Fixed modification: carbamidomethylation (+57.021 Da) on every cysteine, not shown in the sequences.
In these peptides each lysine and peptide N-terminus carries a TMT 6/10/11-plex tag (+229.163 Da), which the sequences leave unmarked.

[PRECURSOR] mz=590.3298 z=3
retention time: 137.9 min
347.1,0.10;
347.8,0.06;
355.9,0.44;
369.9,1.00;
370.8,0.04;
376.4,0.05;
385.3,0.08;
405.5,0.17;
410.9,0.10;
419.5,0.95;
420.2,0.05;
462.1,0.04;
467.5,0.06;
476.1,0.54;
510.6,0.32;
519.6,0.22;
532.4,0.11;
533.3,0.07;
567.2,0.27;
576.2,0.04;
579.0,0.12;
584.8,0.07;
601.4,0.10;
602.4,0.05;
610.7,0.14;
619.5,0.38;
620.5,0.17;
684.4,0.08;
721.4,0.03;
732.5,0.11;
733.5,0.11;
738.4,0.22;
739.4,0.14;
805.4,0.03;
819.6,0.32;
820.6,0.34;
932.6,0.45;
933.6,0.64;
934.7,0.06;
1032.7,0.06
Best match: PCNHVLSLSFPIR [near certain, 99%]
Modified residues: only the fixed ones
Molecular formula: C77[13C]4H130N21[15N]O20S
Precursor mass error: +1.1 ppm
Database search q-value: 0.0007
Stretches of unproven order: P1-N3, L8-S9, P11-R13
Explained peaks: 369.9 = b4++, 385.3 = y3+, 419.5 = b5++, 476.1 = b6++, 519.6 = b7++, 532.4 = y4+, 567.2 = b8-H2O++ or b8-NH3++, 601.4 = b3+, 610.7 = b9-H2O++ or b9-NH3++, 619.5 = y5+ or b9++, 721.4 = b4-NH3+, 732.5 = y6+, 738.4 = b4+, 819.6 = y7+, 932.6 = y8+

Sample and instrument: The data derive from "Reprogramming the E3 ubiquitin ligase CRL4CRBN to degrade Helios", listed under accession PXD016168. Organism(s): Homo sapiens. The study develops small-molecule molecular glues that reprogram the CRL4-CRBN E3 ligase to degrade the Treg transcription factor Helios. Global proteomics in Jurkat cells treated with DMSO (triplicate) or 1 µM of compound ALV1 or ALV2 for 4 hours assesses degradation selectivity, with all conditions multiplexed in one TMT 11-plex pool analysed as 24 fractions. Recorded for this sample: run type: fraction series; strain: Jurkat; material: cells; health: T-cell acute lymphoblastic leukemia cell line; time: 4 hours; tmt channels: vehicle (DMSO) x3, ALV1 1 µM, ALV2 1 µM; fraction: 14. Peptides were generated by digestion with trypsin. Peptides were fragmented with CID and the spectra were recorded on Orbitrap Fusion Lumos. Fragment m/z values are accurate only to about 0.5.